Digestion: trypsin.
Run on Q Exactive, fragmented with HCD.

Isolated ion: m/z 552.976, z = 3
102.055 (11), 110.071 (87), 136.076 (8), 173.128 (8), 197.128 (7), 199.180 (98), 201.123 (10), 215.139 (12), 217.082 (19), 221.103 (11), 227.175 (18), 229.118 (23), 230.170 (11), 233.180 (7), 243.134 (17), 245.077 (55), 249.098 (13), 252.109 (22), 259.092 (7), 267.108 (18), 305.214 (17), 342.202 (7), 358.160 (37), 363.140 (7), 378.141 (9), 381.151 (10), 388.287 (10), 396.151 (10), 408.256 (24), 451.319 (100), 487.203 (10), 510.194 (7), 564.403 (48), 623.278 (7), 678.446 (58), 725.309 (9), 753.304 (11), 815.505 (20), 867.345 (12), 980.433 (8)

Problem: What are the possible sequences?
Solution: ILDEIEEHNIK(tmtpro) [near certain, 99%]

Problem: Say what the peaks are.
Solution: imm(E) at 102.06, imm(H) at 110.07, a2 at 199.18, int LD-CO at 201.12, int EI-CO at 215.14, int DE-CO at 217.08, b2 at 227.18, int LD at 229.12, int EI at 243.13, int DE at 245.08, int EH-H2O at 249.10, int HN at 252.11, int EE at 259.09, int EH at 267.11, intact tag at 305.21, b3 at 342.20, int LDE at 358.16, int EHN-H2O at 363.14, int EEH-H2O at 378.14, int EHN at 381.15, int EEH at 396.15, y4^2 at 408.26, y1 at 451.32, int DEIE at 487.20, int EEHN at 510.19, y2 at 564.40, y3 at 678.45, y4 at 815.51

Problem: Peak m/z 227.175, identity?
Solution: Ion b2 is the peak at m/z 227.175: the first 2 residues (IL), charge 1+.